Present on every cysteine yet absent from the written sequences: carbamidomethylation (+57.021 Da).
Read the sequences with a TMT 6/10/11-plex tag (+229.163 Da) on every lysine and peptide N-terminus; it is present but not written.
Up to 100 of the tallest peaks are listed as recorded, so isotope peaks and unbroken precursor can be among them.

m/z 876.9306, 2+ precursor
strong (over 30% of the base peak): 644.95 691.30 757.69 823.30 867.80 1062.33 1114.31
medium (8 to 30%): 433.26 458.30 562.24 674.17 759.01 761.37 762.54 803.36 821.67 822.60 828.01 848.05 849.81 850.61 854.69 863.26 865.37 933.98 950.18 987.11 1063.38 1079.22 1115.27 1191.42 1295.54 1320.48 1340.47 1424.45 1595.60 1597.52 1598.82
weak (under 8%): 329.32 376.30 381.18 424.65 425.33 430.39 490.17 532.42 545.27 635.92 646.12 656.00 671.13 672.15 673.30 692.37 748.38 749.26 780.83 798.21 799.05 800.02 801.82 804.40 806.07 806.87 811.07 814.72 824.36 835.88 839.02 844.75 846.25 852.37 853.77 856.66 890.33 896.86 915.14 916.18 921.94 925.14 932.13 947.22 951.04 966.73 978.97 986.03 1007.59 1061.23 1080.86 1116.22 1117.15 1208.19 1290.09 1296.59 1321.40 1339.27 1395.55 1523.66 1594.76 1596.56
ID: VESEESGDEEGK (very strong, 99%)
Calculated monoisotopic mass: 1751.8467 Da
Mass error: -0.0 ppm
Matched intensity: 34%
Backbone bonds with an ion: 9 of 11
Protein: Protein phosphatase 1 regulatory subunit 7 (Ppp1r7, Q3UM45)
Annotation: 376.30 (y1); 433.26 (y2); 458.30 (b2); 562.24 (y3); 673.30 (y4-H2O); 674.17 (b4); 691.30 (y4); 692.37 (y4 13C); 803.36 (b5); 804.40 (b5 13C); 846.25 (y6-NH3); 863.26 (y6); 867.80 (precursor-H2O 2+); 890.33 (b6); 1062.33 (b8); 1063.38 (b8 13C); 1191.42 (b9); 1295.54 (y10); 1296.59 (y10 13C); 1320.48 (b10); 1321.40 (b10 13C); 1424.45 (y11)

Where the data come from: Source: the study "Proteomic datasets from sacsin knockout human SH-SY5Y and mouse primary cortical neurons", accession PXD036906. Biological source: Mus musculus. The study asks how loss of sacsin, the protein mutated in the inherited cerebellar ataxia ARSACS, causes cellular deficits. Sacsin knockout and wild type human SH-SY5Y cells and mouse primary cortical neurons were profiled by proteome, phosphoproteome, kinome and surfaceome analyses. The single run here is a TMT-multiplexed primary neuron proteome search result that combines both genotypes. The peptides come from proteins digested with trypsin. Fragmentation by CID. Fragments were measured at unit resolution, so match them within 0.5 m/z.